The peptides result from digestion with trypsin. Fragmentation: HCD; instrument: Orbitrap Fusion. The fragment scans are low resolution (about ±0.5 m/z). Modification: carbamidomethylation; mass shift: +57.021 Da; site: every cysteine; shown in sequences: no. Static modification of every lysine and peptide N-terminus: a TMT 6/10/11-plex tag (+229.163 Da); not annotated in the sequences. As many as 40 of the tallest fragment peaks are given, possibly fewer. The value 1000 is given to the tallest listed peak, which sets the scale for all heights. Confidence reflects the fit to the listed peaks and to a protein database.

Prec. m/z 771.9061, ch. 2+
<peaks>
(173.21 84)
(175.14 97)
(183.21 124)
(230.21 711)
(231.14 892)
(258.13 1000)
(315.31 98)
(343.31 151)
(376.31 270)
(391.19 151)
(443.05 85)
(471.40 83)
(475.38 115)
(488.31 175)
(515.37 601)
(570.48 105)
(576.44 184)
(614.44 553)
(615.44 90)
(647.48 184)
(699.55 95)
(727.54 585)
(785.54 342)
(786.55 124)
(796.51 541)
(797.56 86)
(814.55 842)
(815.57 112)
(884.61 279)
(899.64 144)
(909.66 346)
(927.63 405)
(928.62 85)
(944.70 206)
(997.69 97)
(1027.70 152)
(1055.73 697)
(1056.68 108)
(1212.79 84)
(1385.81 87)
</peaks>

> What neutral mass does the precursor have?
It is 1541.798 Da, since (m/z − 1.00728) × 2 gives that value.

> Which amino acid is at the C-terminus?
It is aspartate (D).

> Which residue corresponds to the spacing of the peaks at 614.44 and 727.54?
Gap of 113.10 observed, consistent with residue mass 113.08 for leucine or isoleucine (L/I).

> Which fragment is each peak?
231.14: y2 +PD
391.19: y3 +C
488.31: y4 +P
343.31: b1 +L
515.37: b3 +GD
614.44: b4 +V
727.54: b5 +I
814.55: b6 +S
927.63: b7 +I
1055.73: b8 +Q
796.51: b6-H2O
909.66: b7-H2O
315.31: a1
699.55: a5
899.64: a7
1027.70: a8
615.44: b4 isotope
797.56: b6-H2O isotope
815.57: b6 isotope
928.62: b7 isotope
1056.68: b8 isotope

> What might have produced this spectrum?
LGDVISIQPCPD
Conf.: 99%

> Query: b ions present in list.
b1, b3, b4, b5, b6, b7 and b8.

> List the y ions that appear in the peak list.
y2, y3 and y4.

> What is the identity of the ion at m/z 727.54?
The peak at m/z 727.54 is the ion b5, which here means the first 5 residues (LGDVI), charge 1+.

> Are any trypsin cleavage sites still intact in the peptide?
Missed cleavages: none.